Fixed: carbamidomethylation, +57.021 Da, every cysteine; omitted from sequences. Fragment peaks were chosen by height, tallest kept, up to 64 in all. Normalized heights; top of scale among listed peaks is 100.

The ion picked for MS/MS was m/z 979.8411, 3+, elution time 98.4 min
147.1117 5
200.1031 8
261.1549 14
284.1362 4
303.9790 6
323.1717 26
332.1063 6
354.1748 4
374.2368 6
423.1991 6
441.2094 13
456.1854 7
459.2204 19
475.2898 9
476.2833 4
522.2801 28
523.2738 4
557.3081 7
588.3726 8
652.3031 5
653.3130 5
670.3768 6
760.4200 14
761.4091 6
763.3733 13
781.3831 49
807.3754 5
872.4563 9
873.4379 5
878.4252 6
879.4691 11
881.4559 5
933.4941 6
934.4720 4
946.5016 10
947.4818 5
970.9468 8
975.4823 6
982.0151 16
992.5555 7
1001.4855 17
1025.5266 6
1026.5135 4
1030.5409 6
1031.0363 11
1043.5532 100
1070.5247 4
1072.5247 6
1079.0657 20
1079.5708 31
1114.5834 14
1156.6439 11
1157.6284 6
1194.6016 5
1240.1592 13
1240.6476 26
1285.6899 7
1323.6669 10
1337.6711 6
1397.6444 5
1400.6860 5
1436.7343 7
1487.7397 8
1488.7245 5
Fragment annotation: y(1) = 147.1117, y(2) = 261.1549, y(3) = 374.2368, y(4) = 475.2898, y(5) = 588.3726, y(7) = 760.4200, y(8) = 946.5016, y(9) = 1043.5532, y(9)²⁺ = 522.2801, y(10) = 1156.6439, y(11) = 1285.6899, y(12) = 1400.6860, y(13) = 1487.7397, y(17)²⁺ = 933.4941, y(18)²⁺ = 982.0151, y(19)²⁺ = 1030.5409, y(20)²⁺ = 1079.0657, y(23)²⁺ = 1240.1592, b(2) = 200.1031, b(5) = 459.2204, b(7) = 653.3130, b(8) = 781.3831, b(9) = 878.4252, b(10) = 975.4823, b(11) = 1072.5247, b(14) = 1337.6711, y(9)-H2O = 1025.5266, y(9)-NH3 = 1026.5135, b(4)-H2O = 354.1748, b(5)-H2O = 441.2094, b(8)-H2O = 763.3733, int(PPQ) = 323.1717, int(SDE) = 332.1063, int(PWGD) = 456.1854, int(PPPAL) = 476.2833, int(PPPPPA) = 557.3081, y(19)²⁺ M+1 = 1031.0363, y(20)²⁺ M+1 = 1079.5708
Suggested sequence: AQTASPPQPPPPPALSDELPWGDLTLNK (very strong)
Elemental formula: C133H205N33O42
Calculated monoisotopic mass: 2936.4920 Da
Mass error: +3.2 ppm
Bond coverage: 20 of 27
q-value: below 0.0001
Protein match: Junctional sarcoplasmic reticulum protein 1 (JSRP1, F1MZL0)
Position in protein: 109-136
Species: Bos taurus

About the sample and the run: Organism of origin: Bos taurus. Experimental condition: material: testes parenchyma. Protease used: trypsin. The instrument in this experiment was Q Exactive; ions were fragmented by HCD.